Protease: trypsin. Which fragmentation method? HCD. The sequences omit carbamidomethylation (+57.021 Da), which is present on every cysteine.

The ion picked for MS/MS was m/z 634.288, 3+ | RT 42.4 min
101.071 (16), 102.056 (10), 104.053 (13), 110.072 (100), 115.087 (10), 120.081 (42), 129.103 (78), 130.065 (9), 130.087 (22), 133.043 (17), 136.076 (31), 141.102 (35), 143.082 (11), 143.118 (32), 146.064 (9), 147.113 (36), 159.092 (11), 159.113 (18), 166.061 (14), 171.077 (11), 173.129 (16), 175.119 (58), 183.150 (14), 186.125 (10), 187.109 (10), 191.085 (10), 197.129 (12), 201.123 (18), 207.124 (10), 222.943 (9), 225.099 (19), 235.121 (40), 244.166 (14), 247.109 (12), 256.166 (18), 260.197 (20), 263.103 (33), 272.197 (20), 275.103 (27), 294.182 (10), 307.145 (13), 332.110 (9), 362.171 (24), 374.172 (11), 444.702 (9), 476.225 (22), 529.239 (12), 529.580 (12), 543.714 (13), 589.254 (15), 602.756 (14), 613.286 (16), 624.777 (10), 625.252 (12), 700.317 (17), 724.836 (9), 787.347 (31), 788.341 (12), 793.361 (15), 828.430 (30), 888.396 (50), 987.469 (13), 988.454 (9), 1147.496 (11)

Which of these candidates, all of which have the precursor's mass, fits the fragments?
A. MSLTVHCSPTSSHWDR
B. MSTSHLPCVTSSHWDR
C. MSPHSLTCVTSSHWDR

Select C (MSPHSLTCVTSSHWDR).

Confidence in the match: firm, 99%
Assignments:
mz,ion
104.053,immonium M
110.072,immonium H
133.043,immonium C(cam)
159.092,immonium W
175.119,y1
191.085,a2
307.145,y4²⁺
444.702,y7²⁺
476.225,y3
613.286,y4
624.777,y10²⁺
700.317,y5
724.836,y12²⁺
787.347,y6
793.361,y13²⁺
888.396,y7
987.469,y8
1147.496,y9